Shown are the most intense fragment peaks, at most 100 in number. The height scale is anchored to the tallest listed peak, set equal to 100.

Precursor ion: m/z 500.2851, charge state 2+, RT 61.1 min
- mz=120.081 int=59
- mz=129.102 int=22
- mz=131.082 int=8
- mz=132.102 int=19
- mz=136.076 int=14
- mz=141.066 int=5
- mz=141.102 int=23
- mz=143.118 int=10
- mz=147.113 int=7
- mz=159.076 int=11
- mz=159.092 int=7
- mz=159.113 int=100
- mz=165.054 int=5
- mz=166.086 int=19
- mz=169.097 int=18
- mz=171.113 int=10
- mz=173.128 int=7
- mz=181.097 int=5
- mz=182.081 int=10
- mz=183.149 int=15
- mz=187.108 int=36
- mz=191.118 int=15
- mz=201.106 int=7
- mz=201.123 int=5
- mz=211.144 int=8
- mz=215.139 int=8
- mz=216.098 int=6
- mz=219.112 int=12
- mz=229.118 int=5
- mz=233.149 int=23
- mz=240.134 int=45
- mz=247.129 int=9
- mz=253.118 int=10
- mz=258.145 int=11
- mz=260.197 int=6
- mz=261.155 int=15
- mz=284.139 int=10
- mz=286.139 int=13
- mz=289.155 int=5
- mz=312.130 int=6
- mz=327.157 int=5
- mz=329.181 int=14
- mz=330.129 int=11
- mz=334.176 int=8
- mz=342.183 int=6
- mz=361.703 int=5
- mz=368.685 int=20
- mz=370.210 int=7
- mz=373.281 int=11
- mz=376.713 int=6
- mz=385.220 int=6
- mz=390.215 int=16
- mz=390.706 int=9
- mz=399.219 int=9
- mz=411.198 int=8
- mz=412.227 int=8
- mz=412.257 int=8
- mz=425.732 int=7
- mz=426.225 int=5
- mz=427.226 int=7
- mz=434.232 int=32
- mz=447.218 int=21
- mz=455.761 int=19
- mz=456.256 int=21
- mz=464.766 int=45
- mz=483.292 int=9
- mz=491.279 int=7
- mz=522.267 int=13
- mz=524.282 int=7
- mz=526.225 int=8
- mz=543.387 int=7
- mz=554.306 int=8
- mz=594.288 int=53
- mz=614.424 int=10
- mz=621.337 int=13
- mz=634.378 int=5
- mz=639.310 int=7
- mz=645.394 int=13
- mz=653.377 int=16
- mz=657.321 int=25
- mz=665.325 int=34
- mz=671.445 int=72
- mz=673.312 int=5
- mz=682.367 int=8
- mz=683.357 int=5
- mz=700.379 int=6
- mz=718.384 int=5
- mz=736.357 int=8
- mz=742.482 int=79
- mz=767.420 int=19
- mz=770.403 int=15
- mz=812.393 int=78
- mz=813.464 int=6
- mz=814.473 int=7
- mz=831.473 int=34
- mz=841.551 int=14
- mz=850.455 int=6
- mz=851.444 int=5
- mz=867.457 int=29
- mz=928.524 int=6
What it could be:
1) APWKAVNTL (prob. 99%)
Modified residues: none | Calculated mass: 998.5549 Da | Precursor mass error: +0.7 ppm | Explained intensity: 21% | Bond coverage: 7 of 8 | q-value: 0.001 | Protein: Carbamoyl-phosphate synthase [ammonia], mitochondrial (CPS1, P31327) | Observed mass: 998.556 Da | Order not shown by the fragments: K4-A5
Labelled peaks: y1 = 132.102; y2 = 233.149; y6 = 645.394; y7 = 831.473; y8 = 928.524; y8++ = 464.766; b2 = 169.097; b5 = 554.306; b6 = 653.377; b7 = 767.420; y2-H2O = 215.139; y3-H2O = 329.181; y7-H2O = 813.464; y8-H2O++ = 455.761; y8-NH3++ = 456.256; b8-H2O = 850.455; b8-NH3 = 851.444; b8-H2O++ = 425.732; b8-NH3++ = 426.225; a2 = 141.102; precursor-H2O++ = 491.279; imm. W = 159.092

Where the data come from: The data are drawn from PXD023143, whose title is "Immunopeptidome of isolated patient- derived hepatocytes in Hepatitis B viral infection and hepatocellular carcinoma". Sample from Homo sapiens. The sample: extract: HLA-I bound peptides (immunoprecipitation). Undigested sample; no protease applied. Instrument and fragmentation method: Orbitrap Fusion Lumos, HCD.